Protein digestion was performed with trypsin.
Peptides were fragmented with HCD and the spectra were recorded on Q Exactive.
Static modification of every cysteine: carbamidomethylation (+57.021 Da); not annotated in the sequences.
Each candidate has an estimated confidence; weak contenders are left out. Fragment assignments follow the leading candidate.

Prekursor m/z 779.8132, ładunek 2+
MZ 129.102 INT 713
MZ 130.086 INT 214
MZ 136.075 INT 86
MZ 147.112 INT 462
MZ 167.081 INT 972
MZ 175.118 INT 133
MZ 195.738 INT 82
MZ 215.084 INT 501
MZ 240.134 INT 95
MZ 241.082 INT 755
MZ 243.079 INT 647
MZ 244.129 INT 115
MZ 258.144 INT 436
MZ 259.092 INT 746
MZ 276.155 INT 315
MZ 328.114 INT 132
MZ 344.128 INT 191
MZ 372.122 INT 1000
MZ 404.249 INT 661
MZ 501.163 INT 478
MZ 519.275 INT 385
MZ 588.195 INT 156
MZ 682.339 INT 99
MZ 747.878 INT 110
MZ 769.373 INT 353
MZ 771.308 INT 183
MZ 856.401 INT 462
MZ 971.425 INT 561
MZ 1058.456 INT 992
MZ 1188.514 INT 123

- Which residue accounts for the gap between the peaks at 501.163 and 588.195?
  Here the gap is 87.032, a match for serine (S) with its residue mass of 87.032.

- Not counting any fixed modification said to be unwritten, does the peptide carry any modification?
  Yes, record cyclisation to pyroglutamate on the N-terminus.

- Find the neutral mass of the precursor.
  It is 1557.612 Da, since (m/z − 1.00728) × 2 gives that value.

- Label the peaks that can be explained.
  {"147.112": "y1", "276.155": "y2", "404.249": "y3", "519.275": "y4", "682.339": "y5", "769.373": "y6", "856.401": "y7", "971.425": "y8", "1058.456": "y9", "243.079": "b2", "372.122": "b3", "501.163": "b4", "588.195": "b5", "129.102": "y1-H2O", "130.086": "y1-NH3", "258.144": "y2-H2O", "215.084": "a2", "344.128": "a3", "241.082": "internal EE-H2O", "244.129": "internal DK", "259.092": "internal EE", "136.075": "immonium Y"}

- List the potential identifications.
  [Gln->pyro-Glu]-QMEESDSSYDKEK - near certain

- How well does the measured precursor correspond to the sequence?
  A theoretical m/z of 779.8143 puts the error at -1.4 ppm.

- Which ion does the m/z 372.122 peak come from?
  m/z 372.122 = b3; the first 3 residues (QME), charge 1+.

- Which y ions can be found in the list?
  y1, y2, y3, y4, y5, y6, y7, y8 and y9.

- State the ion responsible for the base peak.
  The peak at m/z 372.122 is the ion b3, which here means the first 3 residues (QME), charge 1+.